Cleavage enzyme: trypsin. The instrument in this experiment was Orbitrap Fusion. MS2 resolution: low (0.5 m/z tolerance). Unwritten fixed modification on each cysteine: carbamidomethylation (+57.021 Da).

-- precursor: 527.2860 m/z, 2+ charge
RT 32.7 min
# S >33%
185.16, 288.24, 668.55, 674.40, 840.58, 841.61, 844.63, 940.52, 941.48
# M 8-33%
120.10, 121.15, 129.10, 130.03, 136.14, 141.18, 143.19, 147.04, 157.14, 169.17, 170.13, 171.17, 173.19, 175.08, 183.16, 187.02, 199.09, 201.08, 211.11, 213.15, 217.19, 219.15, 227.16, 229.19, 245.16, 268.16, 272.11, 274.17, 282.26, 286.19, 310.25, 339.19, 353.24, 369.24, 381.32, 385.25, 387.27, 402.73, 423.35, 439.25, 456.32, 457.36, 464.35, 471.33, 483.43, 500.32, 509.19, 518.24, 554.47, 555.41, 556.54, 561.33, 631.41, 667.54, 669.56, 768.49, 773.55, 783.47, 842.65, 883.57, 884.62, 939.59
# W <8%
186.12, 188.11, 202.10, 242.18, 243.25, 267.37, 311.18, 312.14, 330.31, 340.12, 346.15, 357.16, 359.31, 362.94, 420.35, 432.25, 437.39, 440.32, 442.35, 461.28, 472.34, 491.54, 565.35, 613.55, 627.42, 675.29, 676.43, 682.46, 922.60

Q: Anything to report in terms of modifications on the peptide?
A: No, there is none to report.

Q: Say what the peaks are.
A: y1 +K = 147.04; y2 +Y = 310.25; y3 +L = 423.35; y4 +M = 554.47; y5 +L = 667.54; y6 +T = 768.49; y7 +D = 883.57; y7^2+ = 442.35; y8 +G = 940.52; b2 +IG = 171.17; b3 +D = 286.19; b4 +T = 387.27; b5 +L = 500.32; b6 +M = 631.41; y1-H2O = 129.10; y8-H2O = 922.60; b3-H2O = 268.16; b4-H2O = 369.24; a2 = 143.19; a4 = 359.31; parent-H2O^2+ = 518.24; Imm-Y = 136.14; y7 13C = 884.62; y8 13C = 941.48

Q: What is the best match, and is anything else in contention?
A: IGDTLMLYK
Probability: 99%
Alternative assignments: none in contention

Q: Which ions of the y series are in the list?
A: y1, y2, y3, y4, y5, y6, y7 and y8.

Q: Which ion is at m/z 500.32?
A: The m/z 500.32 peak is b5, meaning the first 5 residues (IGDTL), charge 1+.

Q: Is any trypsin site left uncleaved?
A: Missed sites: 0.